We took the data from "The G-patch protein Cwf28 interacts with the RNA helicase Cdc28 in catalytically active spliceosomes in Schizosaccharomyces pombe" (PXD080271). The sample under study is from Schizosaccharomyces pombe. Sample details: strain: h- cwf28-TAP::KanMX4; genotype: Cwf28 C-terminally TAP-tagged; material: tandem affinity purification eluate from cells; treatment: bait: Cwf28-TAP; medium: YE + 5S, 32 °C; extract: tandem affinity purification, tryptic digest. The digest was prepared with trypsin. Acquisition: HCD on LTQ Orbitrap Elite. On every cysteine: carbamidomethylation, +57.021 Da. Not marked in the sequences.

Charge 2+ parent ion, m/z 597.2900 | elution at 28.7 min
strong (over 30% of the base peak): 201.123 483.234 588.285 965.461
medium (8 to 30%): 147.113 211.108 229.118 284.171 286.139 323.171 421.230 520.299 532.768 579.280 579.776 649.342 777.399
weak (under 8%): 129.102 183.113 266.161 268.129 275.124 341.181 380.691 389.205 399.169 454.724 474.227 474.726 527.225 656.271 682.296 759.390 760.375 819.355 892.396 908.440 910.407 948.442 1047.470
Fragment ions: y1-18 = 129.10, y1 = 147.11, a2 = 201.12, b2-18 = 211.11, b2 = 229.12, y2-18 = 266.16, b3-18 = 268.13, internal-HH = 275.12, y2 = 284.17, b3 = 286.14, y6-17^2 = 380.69, y6^2 = 389.21, b4-18 = 399.17, y3 = 421.23, y7^2 = 454.72, y8-18^2 = 474.23, y8-17^2 = 474.73, y8^2 = 483.23, y4 = 520.30, b5-18 = 527.23, y9^2 = 532.77, precursor-18^2 = 588.29, y5 = 649.34, b6-18 = 656.27, y6-18 = 759.39, y6-17 = 760.38, y6 = 777.40, b8-18 = 892.40, y7 = 908.44, b8 = 910.41, y8-17 = 948.44, y8 = 965.46, b9 = 1047.47
Shortlist:
1. EVGMQEVHHK	firm, 99%
Modifications: none; Formula: C50H80N16O16S; Matched intensity: 89%; Bonds covered: 9 of 9; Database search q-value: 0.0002; Protein's organism: Schizosaccharomyces pombe; Observed mass: 1192.565 Da